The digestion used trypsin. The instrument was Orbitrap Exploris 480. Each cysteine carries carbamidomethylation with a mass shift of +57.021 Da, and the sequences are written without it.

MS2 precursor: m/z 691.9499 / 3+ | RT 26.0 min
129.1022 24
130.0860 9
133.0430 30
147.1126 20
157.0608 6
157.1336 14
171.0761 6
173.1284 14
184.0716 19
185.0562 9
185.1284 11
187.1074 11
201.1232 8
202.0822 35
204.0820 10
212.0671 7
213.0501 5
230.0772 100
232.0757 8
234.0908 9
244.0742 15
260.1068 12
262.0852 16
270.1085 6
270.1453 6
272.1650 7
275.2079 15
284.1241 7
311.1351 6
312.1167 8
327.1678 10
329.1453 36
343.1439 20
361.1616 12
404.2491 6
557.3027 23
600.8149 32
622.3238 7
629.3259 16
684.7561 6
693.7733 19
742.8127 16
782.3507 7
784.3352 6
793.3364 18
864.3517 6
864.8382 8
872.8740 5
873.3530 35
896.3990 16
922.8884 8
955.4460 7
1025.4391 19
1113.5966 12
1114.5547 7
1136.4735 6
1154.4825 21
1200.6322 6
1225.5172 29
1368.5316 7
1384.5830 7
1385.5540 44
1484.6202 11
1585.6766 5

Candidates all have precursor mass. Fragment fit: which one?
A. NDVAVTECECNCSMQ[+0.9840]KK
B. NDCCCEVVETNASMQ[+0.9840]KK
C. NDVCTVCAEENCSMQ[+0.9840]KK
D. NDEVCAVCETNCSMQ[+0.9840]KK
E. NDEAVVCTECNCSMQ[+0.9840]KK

Answer C: NDVCTVCAEENCSMQ[+0.9840]KK. Series b and y, matched ions: 10 for A, 6 for B, 18 for C, 8 for D and 8 for E.

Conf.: 0.99
Ions assigned:
y1-H2O: 129.1022
y1-NH3: 130.0860
Imm-C(cam): 133.0430
y1: 147.1126
internal TV-CO: 173.1284
internal TV: 201.1232
a2: 202.0822
internal CA-CO: 204.0820
b2-H2O: 212.0671
b2-NH3: 213.0501
b2: 230.0772
internal CA: 232.0757
internal CT-CO: 234.0908
internal CT-H2O: 244.0742
internal VC: 260.1068
internal CT: 262.0852
y2: 275.2079
b3-H2O: 311.1351
b3-NH3: 312.1167
b3: 329.1453
y3: 404.2491
y5: 622.3238
y12++: 742.8127
y6: 782.3507
y13-H2O++: 784.3352
y13++: 793.3364
y14-H2O++: 864.3517
y14-NH3++: 864.8382
y14++: 873.3530
y7: 896.3990
y15++: 922.8884
y8: 1025.4391
y9-H2O: 1136.4735
y9: 1154.4825
y10: 1225.5172
y11-NH3: 1368.5316
y11: 1385.5540
y12: 1484.6202
y13: 1585.6766